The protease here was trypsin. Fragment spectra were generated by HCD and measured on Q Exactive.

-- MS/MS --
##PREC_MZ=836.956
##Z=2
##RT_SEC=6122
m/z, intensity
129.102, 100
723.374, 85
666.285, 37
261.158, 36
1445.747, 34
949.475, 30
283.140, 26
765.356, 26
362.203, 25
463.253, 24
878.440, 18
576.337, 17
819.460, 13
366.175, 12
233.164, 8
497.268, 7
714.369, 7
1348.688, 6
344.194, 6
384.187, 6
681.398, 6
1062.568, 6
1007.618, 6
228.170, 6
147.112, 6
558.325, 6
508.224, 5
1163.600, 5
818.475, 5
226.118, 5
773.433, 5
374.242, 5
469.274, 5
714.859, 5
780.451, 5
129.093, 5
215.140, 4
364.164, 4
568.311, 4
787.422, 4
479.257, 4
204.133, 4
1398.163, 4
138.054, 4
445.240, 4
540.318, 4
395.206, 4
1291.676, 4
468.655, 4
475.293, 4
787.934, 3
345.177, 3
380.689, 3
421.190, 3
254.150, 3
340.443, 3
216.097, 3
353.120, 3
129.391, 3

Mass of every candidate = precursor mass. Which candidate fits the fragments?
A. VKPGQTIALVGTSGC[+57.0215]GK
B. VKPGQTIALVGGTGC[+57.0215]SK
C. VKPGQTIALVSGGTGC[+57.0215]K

(A)

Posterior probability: 99%
Fragment annotation: 129.102 (y1-H2O), 147.112 (y1), 204.133 (y2), 215.140 (internal-TI), 228.170 (b2), 283.140 (internal-PGQ), 345.177 (internal-VGTS), 364.164 (y3), 384.187 (internal-PGQT), 421.190 (y4), 497.268 (internal-PGQTI), 508.224 (y5), 568.311 (internal-PGQTIA), 666.285 (y7), 714.369 (y15-H2O 2+), 714.859 (y15-NH3 2+), 723.374 (y15 2+), 765.356 (y8), 787.422 (y16 2+), 878.440 (y9), 949.475 (y10), 1007.618 (b10), 1062.568 (y11), 1163.600 (y12), 1291.676 (y13), 1348.688 (y14), 1445.747 (y15)